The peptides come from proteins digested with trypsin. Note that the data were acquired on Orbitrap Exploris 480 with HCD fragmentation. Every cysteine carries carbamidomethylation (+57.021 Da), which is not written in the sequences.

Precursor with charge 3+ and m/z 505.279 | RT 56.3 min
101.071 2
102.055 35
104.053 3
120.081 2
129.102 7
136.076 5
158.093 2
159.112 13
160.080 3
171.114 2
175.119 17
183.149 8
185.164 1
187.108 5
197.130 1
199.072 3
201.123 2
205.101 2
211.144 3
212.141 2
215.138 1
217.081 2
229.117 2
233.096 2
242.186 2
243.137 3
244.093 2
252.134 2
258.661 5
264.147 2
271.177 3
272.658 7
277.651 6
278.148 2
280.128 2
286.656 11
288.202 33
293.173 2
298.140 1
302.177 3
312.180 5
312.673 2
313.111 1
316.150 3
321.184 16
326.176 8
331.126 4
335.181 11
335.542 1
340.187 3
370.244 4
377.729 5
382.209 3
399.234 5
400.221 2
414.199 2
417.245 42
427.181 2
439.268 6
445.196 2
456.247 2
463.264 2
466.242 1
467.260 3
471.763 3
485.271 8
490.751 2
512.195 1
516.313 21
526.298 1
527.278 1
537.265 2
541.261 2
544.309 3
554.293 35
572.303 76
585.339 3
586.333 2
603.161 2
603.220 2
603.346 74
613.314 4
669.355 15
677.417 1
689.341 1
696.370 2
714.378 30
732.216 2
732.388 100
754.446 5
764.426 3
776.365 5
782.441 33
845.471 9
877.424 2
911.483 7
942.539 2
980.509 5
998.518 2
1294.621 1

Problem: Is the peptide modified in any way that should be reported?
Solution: Modifications to report: none.

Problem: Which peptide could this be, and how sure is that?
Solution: KIQDSPIESVEIR (prob. 99%)

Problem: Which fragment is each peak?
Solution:
  732.388 y6
  572.303 b5
  603.346 y5
  417.245 y3
  554.293 b5-H2O
  102.055 E immonium
  782.441 b7
  288.202 y2
  714.378 y6-H2O
  516.313 y4
  175.119 y1
  669.355 b6
  159.112 int SV-CO
  335.181 b6++
  286.656 b5++
  845.471 y7
  183.149 int PI-CO
  326.176 b6-H2O++
  485.271 b4
  911.483 b8
  277.651 b5-H2O++
  187.108 int SV
  754.446 a7
  399.234 y3-H2O
  980.509 b9-H2O
  258.661 y4++
  331.126 int QDS
  370.244 b3
  467.260 b4-H2O
  302.177 y5++
  764.426 b7-H2O
  585.339 y5-H2O
  271.177 y2-NH3
  199.072 int ES-H2O
  544.309 a5
  243.137 b4++
  471.763 y8++
  340.187 int PIE
  211.144 int PI
  316.150 int ESV
  158.093 y1-NH3
  456.247 b8++
  229.117 int VE
  242.186 b2
  244.093 int QD
  490.751 b9-H2O++
  217.081 int ES
  998.518 b9
  445.196 int ESVE
  101.071 Q immonium
  201.123 int VE-CO
  400.221 y3-NH3
  293.173 y5-H2O++
  313.111 int QDS-H2O
  298.140 int ESV-H2O